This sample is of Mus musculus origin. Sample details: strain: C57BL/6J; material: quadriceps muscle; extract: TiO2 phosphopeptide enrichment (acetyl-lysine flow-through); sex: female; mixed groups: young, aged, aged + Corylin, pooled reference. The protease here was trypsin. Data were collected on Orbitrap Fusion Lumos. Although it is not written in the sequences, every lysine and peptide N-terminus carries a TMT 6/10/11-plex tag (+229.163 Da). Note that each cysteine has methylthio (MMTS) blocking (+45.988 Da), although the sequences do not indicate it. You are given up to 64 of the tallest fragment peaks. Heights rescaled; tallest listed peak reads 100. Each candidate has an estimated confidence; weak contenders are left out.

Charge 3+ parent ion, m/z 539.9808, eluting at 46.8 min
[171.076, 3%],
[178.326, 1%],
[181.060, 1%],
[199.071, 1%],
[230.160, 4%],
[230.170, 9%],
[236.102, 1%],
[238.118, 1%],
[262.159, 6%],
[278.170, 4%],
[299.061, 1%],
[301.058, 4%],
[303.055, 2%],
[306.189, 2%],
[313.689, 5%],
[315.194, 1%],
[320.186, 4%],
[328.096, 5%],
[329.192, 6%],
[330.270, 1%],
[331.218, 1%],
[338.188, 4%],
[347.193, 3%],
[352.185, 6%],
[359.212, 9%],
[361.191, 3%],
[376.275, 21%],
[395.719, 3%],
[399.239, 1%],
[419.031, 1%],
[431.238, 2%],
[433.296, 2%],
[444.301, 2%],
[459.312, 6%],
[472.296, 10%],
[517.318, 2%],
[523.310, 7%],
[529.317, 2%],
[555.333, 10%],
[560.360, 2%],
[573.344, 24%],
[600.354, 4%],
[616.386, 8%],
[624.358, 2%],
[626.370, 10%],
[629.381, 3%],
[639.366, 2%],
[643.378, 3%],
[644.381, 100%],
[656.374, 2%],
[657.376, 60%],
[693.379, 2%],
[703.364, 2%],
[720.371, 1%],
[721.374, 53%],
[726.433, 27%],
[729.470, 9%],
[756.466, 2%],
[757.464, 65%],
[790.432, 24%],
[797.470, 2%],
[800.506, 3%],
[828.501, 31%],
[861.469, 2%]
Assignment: EITALAPS(-h2o)TM(ox)K
Est. probability: 85%
Error: -0.5 ppm | Matched intensity: 69% | Bonds covered: 10 of 10
What each peak is:
[171.076, 3%] int(S(-h2o)T),
[178.326, 1%] ?,
[181.060, 1%] ?,
[199.071, 1%] ?,
[230.160, 4%] y2-CH4SO²⁺,
[230.170, 9%] intact tag,
[236.102, 1%] ?,
[238.118, 1%] int(APS(-h2o)),
[262.159, 6%] y2²⁺,
[278.170, 4%] ?,
[299.061, 1%] ?,
[301.058, 4%] ?,
[303.055, 2%] ?,
[306.189, 2%] ?,
[313.689, 5%] ?,
[315.194, 1%] y4-CH4SO²⁺,
[320.186, 4%] ?,
[328.096, 5%] ?,
[329.192, 6%] ?,
[330.270, 1%] ?,
[331.218, 1%] a1,
[338.188, 4%] y4-H2O²⁺,
[347.193, 3%] y4²⁺,
[352.185, 6%] ?,
[359.212, 9%] b1,
[361.191, 3%] ?,
[376.275, 21%] y1,
[395.719, 3%] y5²⁺,
[399.239, 1%] y6-CH4SO²⁺,
[419.031, 1%] ?,
[431.238, 2%] y6²⁺,
[433.296, 2%] ?,
[444.301, 2%] a2,
[459.312, 6%] y2-CH4SO,
[472.296, 10%] b2,
[517.318, 2%] ?,
[523.310, 7%] y2,
[529.317, 2%] ?,
[555.333, 10%] b3-H2O,
[560.360, 2%] y3-CH4SO,
[573.344, 24%] b3,
[600.354, 4%] ?,
[616.386, 8%] a4,
[624.358, 2%] y3,
[626.370, 10%] b4-H2O,
[629.381, 3%] y4-CH4SO,
[639.366, 2%] ?,
[643.378, 3%] ?,
[644.381, 100%] b4,
[656.374, 2%] ?,
[657.376, 60%] ?,
[693.379, 2%] y4,
[703.364, 2%] ?,
[720.371, 1%] ?,
[721.374, 53%] ?,
[726.433, 27%] y5-CH4SO,
[729.470, 9%] a5,
[756.466, 2%] ?,
[757.464, 65%] b5,
[790.432, 24%] y5,
[797.470, 2%] y6-CH4SO,
[800.506, 3%] a6,
[828.501, 31%] b6,
[861.469, 2%] y6